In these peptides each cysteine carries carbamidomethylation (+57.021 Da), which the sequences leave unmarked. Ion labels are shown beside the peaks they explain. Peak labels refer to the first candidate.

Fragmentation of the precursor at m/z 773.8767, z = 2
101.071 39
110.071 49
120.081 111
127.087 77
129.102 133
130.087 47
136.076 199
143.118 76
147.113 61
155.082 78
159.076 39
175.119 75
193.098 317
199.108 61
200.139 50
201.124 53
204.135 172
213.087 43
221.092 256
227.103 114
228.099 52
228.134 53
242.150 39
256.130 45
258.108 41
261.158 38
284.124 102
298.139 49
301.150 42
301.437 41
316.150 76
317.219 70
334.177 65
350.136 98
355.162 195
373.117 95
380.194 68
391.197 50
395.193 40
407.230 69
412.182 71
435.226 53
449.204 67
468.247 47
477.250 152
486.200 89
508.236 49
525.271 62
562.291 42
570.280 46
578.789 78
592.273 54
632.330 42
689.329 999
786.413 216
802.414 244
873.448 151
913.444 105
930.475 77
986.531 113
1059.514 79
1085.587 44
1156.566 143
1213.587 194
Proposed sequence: no confident match

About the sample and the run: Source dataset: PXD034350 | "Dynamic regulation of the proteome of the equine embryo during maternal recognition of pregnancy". The sample was prepared from Equus caballus. Sample conditions: material: embryo (conceptus). The protein sample was treated with trypsin for digestion. Fragmentation: HCD; instrument: Q Exactive HF.